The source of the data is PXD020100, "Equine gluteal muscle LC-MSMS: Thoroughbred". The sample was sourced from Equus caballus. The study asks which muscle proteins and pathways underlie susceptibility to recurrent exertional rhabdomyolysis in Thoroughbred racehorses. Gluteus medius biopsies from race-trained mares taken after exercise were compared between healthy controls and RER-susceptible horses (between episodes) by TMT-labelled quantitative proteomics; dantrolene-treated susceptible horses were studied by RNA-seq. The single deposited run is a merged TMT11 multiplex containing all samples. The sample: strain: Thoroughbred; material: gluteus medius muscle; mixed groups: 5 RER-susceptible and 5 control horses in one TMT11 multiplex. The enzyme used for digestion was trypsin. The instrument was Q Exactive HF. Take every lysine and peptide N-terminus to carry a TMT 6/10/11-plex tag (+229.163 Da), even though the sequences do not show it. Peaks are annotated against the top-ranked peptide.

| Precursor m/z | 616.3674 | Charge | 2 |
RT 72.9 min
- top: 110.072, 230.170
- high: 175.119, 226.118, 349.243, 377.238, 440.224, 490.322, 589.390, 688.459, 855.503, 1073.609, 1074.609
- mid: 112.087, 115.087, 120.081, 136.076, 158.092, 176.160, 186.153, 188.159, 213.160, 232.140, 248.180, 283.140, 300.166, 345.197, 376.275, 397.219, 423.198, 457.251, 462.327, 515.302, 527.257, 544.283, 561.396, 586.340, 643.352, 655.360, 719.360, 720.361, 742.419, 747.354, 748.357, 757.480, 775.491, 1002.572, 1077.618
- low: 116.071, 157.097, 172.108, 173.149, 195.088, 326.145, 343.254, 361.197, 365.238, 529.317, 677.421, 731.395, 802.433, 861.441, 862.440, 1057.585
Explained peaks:
* 175.119 = y(1) +R
* 232.140 = y(2) +G
* 457.251 = y(4) +PQ
* 544.283 = y(5) +S
* 643.352 = y(6) +V
* 742.419 = y(7) +V
* 855.503 = y(8) +L
* 377.238 = b(1) +F
* 490.322 = b(2) +L
* 589.390 = b(3) +V
* 688.459 = b(4) +V
* 775.491 = b(5) +S
* 158.092 = y(1)-NH3
* 440.224 = y(4)-NH3
* 527.257 = y(5)-NH3
* 757.480 = b(5)-H2O
* 349.243 = a(1)
* 462.327 = a(2)
* 561.396 = a(3)
* 213.160 = int. LV
* 226.118 = int. PQ
* 283.140 = int. PQG
* 112.087 = immonium R-NH3
* 120.081 = immonium F
* 230.170 = cleaved tag
Suggested sequence: FLVVSPQGR
Probability: 99%
Modifications: only the fixed ones
Molecular formula: C54[13C]4H95N14[15N]O14
Matched intensity: 58%
From protein: phosphorylase kinase (PHKG1, A0A9L0QY46)
Residues: 268-276
Protein's organism: Equus caballus
Precursor neutral mass: 1230.720 Da
Order not fixed by the main ion series: P6-Q7